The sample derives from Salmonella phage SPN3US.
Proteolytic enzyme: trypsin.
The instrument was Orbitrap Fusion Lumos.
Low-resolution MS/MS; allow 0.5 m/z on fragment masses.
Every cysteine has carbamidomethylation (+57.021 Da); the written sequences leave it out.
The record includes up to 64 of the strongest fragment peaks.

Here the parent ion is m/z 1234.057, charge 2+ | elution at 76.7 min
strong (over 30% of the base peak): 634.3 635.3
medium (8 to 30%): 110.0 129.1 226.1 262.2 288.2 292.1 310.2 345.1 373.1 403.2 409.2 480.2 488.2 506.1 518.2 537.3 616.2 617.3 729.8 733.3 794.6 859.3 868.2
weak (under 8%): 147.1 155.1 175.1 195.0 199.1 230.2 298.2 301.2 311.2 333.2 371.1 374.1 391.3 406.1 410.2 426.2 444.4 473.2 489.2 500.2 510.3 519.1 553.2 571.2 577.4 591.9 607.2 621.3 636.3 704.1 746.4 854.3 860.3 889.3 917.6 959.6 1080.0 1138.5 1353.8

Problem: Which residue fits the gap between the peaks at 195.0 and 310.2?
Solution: Here the gap is 115.2, a match for aspartate (D) with its residue mass of 115.0.

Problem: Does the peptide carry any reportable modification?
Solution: None.

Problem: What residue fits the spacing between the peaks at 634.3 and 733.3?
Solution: The gap is 99.0, which matches valine (V), residue mass 99.1.

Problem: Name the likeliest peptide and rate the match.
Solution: HGDPTLTCHYFEEFVPGAFDK
Confidence in the match: high, 99%

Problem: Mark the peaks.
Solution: {"y6": 634.3, "y6 13C": 635.3, "b3": 310.2, "b13++": 794.6, "y3": 409.2, "b14++": 868.2, "y6-NH3": 617.3, "y2": 262.2, "y7": 733.3, "b3-H2O": 292.1, "y4": 480.2, "y6-H2O": 616.2, "y1-H2O": 129.1, "y5": 537.3, "b12++": 729.8, "b2": 195.0, "y3-H2O": 391.3, "a8": 854.3, "y1": 147.1, "y10": 1138.5, "b6": 621.3}